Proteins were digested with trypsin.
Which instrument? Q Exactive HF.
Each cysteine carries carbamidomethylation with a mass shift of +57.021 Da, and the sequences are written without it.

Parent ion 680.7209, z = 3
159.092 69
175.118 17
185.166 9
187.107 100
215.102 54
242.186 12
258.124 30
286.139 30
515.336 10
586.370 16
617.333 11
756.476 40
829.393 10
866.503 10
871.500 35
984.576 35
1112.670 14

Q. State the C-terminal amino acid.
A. The residue is arginine (R).

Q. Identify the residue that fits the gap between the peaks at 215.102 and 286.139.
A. The spacing of 71.037 matches alanine (A), whose residue mass is 71.037.

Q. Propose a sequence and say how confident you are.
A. DVAWLTELKIDGLAINLR, probability 99%

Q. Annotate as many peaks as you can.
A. 175.12 y1, 515.34 y4, 586.37 y5, 756.48 y7, 871.50 y8, 984.58 y9, 1112.67 y10, 215.10 b2, 286.14 b3, 187.11 a2, 242.19 int(LK), 258.12 int(AW), 159.09 W immonium

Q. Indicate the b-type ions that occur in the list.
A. b2 and b3.